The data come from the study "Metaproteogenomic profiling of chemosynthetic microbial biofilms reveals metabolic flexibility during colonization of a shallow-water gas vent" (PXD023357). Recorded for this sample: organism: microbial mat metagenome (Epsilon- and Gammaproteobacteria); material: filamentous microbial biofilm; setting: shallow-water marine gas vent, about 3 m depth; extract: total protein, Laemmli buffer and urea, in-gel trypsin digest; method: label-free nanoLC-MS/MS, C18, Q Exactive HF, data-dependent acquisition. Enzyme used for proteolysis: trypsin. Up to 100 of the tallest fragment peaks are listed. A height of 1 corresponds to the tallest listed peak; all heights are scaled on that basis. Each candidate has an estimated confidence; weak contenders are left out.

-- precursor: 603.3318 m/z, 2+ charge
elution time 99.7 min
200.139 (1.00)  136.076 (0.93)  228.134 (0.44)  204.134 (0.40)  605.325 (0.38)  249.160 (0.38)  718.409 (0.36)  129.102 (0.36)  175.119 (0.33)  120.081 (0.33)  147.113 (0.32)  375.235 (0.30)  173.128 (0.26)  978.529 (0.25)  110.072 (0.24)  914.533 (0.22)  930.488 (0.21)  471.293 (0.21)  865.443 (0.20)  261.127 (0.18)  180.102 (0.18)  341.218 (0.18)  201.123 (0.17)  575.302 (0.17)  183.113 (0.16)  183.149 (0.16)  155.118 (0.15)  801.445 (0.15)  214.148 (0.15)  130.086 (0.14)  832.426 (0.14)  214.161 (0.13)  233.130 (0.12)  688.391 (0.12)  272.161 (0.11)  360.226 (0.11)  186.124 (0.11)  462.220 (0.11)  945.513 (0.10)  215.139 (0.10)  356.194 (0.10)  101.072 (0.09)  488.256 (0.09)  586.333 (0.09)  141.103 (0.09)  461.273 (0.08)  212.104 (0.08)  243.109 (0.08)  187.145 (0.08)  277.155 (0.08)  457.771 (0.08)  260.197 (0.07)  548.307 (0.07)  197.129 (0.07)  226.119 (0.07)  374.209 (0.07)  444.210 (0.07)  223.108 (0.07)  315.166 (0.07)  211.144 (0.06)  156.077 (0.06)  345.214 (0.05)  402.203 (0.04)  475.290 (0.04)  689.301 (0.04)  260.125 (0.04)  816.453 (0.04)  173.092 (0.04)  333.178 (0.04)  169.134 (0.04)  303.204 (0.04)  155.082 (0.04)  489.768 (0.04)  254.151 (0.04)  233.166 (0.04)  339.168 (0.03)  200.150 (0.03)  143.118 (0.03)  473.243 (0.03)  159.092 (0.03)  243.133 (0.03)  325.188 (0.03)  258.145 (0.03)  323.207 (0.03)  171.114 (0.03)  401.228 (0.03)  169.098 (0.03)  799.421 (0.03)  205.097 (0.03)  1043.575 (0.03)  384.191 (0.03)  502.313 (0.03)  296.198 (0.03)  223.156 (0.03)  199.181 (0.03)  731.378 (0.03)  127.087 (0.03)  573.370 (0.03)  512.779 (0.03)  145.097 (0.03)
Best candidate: NILM(ox)IGSTGVGK 99%
Modified residues: oxidation on M4
Calculated mass: 1204.6486 Da
Precursor mass error: +0.4 ppm
Bonds covered: 10 of 11
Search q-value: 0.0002
Precursor neutral mass: 1204.649 Da
Peak assignments: 129.102: y1-18; 130.086: y1-17; 147.113: y1; 186.124: y2-18; 200.139: a2; 204.134: y2; 228.134: b2; 258.145: int IGS; 303.204: y3; 315.166: int TGVG; 323.207: b3-18; 341.218: b3; 360.226: y4; 374.209: int ILM(ox); 457.771: y10-64^2+; 461.273: y5; 488.256: b4; 489.768: y10^2+; 548.307: y6; 605.325: y7; 718.409: y8; 801.445: y9-64; 865.443: y9; 914.533: y10-64; 978.529: y10
Probable co-eluting peptide: YINQLLEEGK, 2+, precursor 603.82. Ions: 277.155: b2; 333.178: y3; 462.220: y4; 575.302: y5; 688.391: y6; 930.488: y8; 1043.575: y9